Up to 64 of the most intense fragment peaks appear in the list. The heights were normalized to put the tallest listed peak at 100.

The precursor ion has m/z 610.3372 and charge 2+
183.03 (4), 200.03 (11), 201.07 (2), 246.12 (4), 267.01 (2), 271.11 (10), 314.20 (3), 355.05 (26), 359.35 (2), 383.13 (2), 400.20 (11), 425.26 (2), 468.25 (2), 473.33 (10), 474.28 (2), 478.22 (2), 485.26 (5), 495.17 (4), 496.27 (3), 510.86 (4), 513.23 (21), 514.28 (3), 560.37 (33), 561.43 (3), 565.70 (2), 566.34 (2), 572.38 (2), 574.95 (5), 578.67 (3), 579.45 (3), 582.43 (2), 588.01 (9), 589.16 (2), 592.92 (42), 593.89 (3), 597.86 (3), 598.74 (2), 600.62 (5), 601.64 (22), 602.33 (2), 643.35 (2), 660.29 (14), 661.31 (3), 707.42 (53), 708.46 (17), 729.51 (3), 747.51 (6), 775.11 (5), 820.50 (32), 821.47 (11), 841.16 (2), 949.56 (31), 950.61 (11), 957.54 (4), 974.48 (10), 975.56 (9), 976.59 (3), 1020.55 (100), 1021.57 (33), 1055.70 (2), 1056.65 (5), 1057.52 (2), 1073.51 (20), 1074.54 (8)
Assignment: AQAELFSNLVK (prob. 99%)
Modifications: none
Molecular formula: C55H90N14O17
Theoretical neutral mass: 1218.6608 Da
Mass error: -0.8 ppm
Matched intensity: 76%
Backbone bonds with an ion: 10 of 10
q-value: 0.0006
Protein match: Diguanylate cyclase (GGDEF) domain-containing protein (SAMN02745229_02668, A0A1M5ZTX6)
Residues: 187-197
Species: Butyrivibrio fibrisolvens
Observed mass: 1218.660 Da
Order taken from the database: none
Peak annotations: 183.03 (b2-NH3); 200.03 (b2); 246.12 (y2); 271.11 (b3); 359.35 (y3); 383.13 (b4-NH3); 400.20 (b4); 473.33 (y4); 474.28 (y4 iso1); 485.26 (a5); 495.17 (b5-H2O); 510.86 (y9^2); 513.23 (b5); 514.28 (b5 iso1); 560.37 (y5); 561.43 (y5 iso1); 574.95 (y10^2); 601.64 (prec-H2O^2); 643.35 (b6-NH3); 660.29 (b6); 661.31 (b6 iso1); 707.42 (y6); 708.46 (y6 iso1); 747.51 (b7); 820.50 (y7); 821.47 (y7 iso1); 949.56 (y8); 950.61 (y8 iso1); 957.54 (b9-NH3); 974.48 (b9); 1020.55 (y9); 1021.57 (y9 iso1); 1073.51 (b10); 1074.54 (b10 iso1)

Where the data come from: Digestion: trypsin. The fragmentation method was CID. Fragment masses are of low resolution, good to about 0.5 m/z.